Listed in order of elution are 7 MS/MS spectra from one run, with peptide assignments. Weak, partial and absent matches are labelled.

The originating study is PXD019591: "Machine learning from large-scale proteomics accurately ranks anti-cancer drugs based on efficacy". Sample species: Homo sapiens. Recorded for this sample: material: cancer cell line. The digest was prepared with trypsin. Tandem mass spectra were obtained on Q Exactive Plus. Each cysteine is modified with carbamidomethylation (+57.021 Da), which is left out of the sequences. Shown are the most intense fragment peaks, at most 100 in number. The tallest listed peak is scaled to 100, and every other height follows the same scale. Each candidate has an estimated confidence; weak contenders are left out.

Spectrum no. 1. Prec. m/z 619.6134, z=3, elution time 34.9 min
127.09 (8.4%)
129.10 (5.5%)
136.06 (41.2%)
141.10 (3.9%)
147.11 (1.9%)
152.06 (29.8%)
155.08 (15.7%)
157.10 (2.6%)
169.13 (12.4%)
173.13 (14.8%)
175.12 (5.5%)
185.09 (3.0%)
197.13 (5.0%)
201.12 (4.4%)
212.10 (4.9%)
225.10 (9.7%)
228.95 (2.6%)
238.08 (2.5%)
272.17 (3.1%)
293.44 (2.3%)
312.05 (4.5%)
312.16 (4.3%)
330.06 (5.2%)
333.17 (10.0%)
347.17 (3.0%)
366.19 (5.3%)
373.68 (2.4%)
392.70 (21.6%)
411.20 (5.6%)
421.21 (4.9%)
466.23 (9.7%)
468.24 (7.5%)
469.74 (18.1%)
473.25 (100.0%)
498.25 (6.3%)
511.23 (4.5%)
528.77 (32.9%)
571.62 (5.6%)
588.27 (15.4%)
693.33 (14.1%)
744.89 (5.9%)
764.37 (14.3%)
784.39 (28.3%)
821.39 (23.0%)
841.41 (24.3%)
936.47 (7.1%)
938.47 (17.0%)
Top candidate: SHSQAS(ph)LAGPGPVDPSNR - 0.90; SHS(ph)QASLAGPGPVDPSNR - 0.05
The site of the modification is ambiguous.
Calculated monoisotopic mass: 1855.8214 Da
Precursor mass error: -1.6 ppm
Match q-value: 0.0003
Species: Homo sapiens
Observed mass: 1855.818 Da
What each peak is (best match):
473.25 y4
784.39 y7
841.41 y8
821.39 b9-H3PO4
392.70 y7^2+
469.74 y9^2+
938.47 y9
155.08 int GP
588.27 y5
764.37 b8-H3PO4
693.33 b7-H3PO4
169.13 int PV-CO
466.23 int PGPVD
225.10 b2
127.09 int GP-CO
498.25 y10^2+
411.20 b9-H3PO4^2+
175.12 y1
197.13 int PV
421.21 y8^2+
212.10 int GPG
511.23 b5
312.16 int PVD
185.09 int PS
347.17 b7-H3PO4^2+
157.10 int PS-CO

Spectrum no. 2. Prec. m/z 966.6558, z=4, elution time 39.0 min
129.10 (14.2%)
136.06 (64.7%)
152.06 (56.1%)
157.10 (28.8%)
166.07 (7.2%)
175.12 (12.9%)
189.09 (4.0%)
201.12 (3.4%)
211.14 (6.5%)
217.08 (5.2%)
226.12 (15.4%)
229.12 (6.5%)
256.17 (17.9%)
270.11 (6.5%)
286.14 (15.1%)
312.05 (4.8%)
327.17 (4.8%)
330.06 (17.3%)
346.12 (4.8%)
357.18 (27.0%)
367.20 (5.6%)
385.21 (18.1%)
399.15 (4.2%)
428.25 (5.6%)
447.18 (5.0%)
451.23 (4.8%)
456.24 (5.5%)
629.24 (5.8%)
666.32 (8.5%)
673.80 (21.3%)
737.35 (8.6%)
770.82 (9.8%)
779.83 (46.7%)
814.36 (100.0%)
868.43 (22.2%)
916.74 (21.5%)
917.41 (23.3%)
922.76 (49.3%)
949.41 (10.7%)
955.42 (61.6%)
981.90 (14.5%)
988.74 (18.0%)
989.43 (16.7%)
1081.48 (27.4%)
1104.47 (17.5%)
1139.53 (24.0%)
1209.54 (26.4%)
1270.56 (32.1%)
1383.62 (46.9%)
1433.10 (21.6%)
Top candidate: VGVEASEETPQTSSSSARPGT(ph)PS(ph)DHQSQEASQFER - 0.35; VGVEASEET(ph)PQTSSSSARPGTPS(ph)DHQSQEASQFER - 0.15
The site of the modification is ambiguous.
Observed mass: 3862.594 Da
What each peak is (best match):
814.36 y14-H3PO4^2+
157.10 b2
1081.48 y9
357.18 int GVEA
1209.54 y10
673.80 y11^2+
385.21 b4
256.17 b3
226.12 y3^2+
286.14 int GVE
981.90 y17-H3PO4^2+
129.10 a2
175.12 y1
737.35 y6
666.32 y5
367.20 b4-H2O
428.25 a5
456.24 b5
451.23 y3
346.12 int SEE
327.17 int TPQ

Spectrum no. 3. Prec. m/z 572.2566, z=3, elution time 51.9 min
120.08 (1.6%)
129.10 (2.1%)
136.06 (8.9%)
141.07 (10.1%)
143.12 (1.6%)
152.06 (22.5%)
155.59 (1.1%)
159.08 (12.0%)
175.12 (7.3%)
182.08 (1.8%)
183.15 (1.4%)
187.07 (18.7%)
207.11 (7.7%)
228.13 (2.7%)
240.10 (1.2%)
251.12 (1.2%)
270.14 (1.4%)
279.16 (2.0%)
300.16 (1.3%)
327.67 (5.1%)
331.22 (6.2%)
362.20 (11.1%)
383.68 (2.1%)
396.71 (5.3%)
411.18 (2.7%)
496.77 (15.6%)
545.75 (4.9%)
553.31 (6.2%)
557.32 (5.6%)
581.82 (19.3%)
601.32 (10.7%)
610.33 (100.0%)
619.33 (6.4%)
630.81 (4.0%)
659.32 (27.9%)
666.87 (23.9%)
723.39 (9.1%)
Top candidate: GEIGGLSLS(ph)PS(ph)PERR - 0.75; GEIGGLS(ph)LSPS(ph)PERR - 0.25
The site of the modification is ambiguous.
Species: Homo sapiens
Observed mass: 1713.748 Da
What each peak is (best match):
659.32 y12-H3PO4^2+
187.07 b2
159.08 a2
362.20 y6-H3PO4^2+
723.39 y6-H3PO4
175.12 y1
331.22 y2
557.32 y4
545.75 y9-H3PO4^2+
630.81 y11-H3PO4^2+
228.13 int IGG
411.18 y6^2+
279.16 y4^2+
300.16 b3

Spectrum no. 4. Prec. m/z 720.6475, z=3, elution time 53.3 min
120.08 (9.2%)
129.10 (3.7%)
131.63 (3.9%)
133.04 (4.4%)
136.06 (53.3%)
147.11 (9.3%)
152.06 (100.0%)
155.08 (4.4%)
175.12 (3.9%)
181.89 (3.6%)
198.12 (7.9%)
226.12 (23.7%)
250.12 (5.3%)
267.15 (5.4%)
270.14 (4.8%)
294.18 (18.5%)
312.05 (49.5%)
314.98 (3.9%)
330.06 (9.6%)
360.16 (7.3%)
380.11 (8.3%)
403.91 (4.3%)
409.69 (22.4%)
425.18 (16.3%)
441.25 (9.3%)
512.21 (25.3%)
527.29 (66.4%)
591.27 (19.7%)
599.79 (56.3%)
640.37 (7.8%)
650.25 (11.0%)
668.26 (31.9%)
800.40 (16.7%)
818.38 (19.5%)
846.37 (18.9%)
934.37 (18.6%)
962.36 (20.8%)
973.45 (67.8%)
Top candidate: (ac)-ASSHSSS(ph)PVPQGSSSDVFFK - 0.75; (ac)-ASSHSS(ph)SPVPQGSSSDVFFK - 0.15
The site of the modification is ambiguous.
Species: Homo sapiens
Observed mass: 2158.921 Da
What each peak is (best match):
973.45 y9
599.79 y11^2+
668.26 b7-H3PO4
512.21 b5
962.36 b9
591.27 y11-NH3^2+
934.37 a9
294.18 y2
425.18 b4
441.25 y3
147.11 y1
120.08 F immonium
129.10 y1-H2O

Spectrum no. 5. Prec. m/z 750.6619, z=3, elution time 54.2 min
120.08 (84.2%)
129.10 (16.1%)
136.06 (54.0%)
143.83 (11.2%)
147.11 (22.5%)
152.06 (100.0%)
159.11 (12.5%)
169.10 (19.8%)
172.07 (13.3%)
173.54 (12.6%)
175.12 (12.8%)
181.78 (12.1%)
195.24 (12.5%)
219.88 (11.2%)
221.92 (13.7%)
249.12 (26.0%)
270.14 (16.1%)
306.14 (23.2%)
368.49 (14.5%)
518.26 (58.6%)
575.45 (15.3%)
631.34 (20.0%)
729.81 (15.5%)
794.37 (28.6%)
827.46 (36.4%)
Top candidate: SAFTPATATGSS(ph)PS(ph)PVLGQGEK - 0.20; SAFT(ph)PATATGSSPS(ph)PVLGQGEK - 0.05; SAFT(ph)PATATGSS(ph)PSPVLGQGEK - 0.05; SAFTPATATGS(ph)SPS(ph)PVLGQGEK - 0.05
The site of the modification is ambiguous.
Observed mass: 2248.964 Da
What each peak is (best match):
120.08 F immonium
518.26 y5
827.46 y8
306.14 b3
147.11 y1
631.34 y6
129.10 y1-H2O

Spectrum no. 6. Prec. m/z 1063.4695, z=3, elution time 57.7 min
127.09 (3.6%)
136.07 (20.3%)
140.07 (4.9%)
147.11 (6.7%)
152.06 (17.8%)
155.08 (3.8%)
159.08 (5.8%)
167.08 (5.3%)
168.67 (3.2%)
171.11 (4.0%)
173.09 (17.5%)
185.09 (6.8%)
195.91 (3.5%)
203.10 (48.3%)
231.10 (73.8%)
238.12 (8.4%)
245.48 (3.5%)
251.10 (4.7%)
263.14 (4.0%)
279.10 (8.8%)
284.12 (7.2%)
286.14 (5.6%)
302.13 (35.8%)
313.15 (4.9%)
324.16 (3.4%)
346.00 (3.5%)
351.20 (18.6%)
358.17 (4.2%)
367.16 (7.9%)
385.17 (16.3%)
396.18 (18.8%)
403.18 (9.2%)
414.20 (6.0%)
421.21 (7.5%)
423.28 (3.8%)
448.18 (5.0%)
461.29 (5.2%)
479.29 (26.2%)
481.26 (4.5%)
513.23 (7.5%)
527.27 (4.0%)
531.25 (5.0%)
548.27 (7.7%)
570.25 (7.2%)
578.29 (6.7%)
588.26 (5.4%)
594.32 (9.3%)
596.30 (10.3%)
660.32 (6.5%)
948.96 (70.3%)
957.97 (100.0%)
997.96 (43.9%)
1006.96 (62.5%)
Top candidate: TEATQGLDYVPSAGTIS(ph)PTSS(ph)LEEDKGFK - 0.30; TEATQGLDYVPSAGTIS(ph)PTS(ph)SLEEDKGFK - 0.25; TEATQGLDYVPSAGTIS(ph)PT(ph)SSLEEDKGFK - 0.10
The site of the modification is ambiguous.
Observed mass: 3187.387 Da
What each peak is (best match):
231.10 b2
1006.96 y19-H3PO4^2+
203.10 a2
302.13 b3
479.29 y4
136.07 Y immonium
351.20 y3
173.09 int AT
385.17 b4-H2O
594.32 y5
403.18 b4
279.10 int DY
513.23 b5-H2O
570.25 b6-H2O
284.12 b3-H2O
185.09 int PS
147.11 y1
660.32 y12-H3PO4^2+
414.20 int QGLD
159.08 int SA
286.14 int GLD
588.26 b6
167.08 int PS-H2O
461.29 y4-H2O
313.15 int PSAG
251.10 int DY-CO
263.14 int YV
171.11 int GL
155.08 int AT-H2O

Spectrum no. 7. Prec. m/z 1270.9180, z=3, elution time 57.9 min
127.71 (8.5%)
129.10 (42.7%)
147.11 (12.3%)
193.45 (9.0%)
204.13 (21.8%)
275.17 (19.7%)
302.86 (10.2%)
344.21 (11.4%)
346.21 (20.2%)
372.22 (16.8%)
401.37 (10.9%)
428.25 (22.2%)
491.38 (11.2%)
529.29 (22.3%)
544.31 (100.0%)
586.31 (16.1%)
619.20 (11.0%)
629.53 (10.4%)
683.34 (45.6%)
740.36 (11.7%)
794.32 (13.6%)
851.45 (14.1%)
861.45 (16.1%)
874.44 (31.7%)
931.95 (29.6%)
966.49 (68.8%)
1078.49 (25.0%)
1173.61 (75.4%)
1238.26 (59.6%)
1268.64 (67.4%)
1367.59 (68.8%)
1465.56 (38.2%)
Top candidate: KEGITGPPADSSKPIGPDDAIDALSSDFTCGS(ph)PTAAGK - 0.80; KEGITGPPADSSKPIGPDDAIDALSSDFT(ph)CGSPTAAGK - 0.10
The site of the modification is ambiguous.
Species: Homo sapiens
Observed mass: 3809.732 Da
What each peak is (best match):
544.31 y6
1173.61 b24^2+
966.49 b10
1367.59 y14-H3PO4
1268.64 b13
1238.26 parent-H3PO4^3+
683.34 b14^2+
129.10 y1-H2O
1465.56 y14
874.44 b18^2+
931.95 b19^2+
1078.49 y11-H3PO4
529.29 b5
428.25 b4
204.13 y2
346.21 y4
275.17 y3
586.31 b6
851.45 b9
147.11 y1